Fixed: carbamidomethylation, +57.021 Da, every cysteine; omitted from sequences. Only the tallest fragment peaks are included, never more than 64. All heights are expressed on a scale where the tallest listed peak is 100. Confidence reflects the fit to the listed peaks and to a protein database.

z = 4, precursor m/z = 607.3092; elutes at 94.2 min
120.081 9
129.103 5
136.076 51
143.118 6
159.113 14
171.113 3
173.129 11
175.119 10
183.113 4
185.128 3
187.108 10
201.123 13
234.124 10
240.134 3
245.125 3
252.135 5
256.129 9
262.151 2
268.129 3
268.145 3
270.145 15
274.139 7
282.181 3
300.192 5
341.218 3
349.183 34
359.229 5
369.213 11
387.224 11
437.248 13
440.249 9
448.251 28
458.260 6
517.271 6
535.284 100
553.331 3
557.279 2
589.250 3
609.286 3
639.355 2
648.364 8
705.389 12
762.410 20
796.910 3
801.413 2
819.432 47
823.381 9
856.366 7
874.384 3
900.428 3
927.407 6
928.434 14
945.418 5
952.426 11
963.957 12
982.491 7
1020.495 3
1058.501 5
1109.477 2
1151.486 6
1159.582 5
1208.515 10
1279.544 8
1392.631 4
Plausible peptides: {"ISSVLAGGSCRAPSTYGGGLSVSSR": "99%"}
Elemental formula: C100H168N32O36S
Calculated monoisotopic mass: 2425.2020 Da
Mass error: +2.4 ppm
Share of listed intensity explained: 77%
Source protein: Keratin, type I cytoskeletal 16 (KRT16, P08779)
Organism: Homo sapiens
Fragment matches: 136.076: imm Y | 143.118: GL-CO internal | 159.113: SV-CO internal | 171.113: GL internal | 173.129: a2 | 175.119: y1 | 183.113: b2-H2O | 185.128: LA internal | 187.108: SV internal | 201.123: b2 | 245.125: y2-NH3 | 256.129: APS internal | 262.151: y2 | 268.145: y5^2 | 270.145: b3-H2O | 274.139: SSV internal | 282.181: SVL-H2O internal | 300.192: SVL internal | 341.218: VLAG internal | 349.183: y3 | 359.229: a4 | 369.213: b4-H2O | 387.224: b4 | 448.251: y4 | 517.271: y5-H2O | 535.284: y5 | 553.331: b6-H2O | 557.279: y23^4 | 648.364: y6 | 705.389: y7 | 762.410: y8 | 801.413: y9-H2O | 819.432: y9 | 928.434: y19^2 | 963.957: y20^2 | 982.491: y10 | 1020.495: y21^2 | 1159.582: b12

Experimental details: Organism(s): Homo sapiens. The sample: material: stimulated saliva; extract: LysC and trypsin digest; method: nano-LC C18 reversed phase, Q Exactive HF, top12 DDA HCD. Digest: trypsin. Fragmentation: HCD.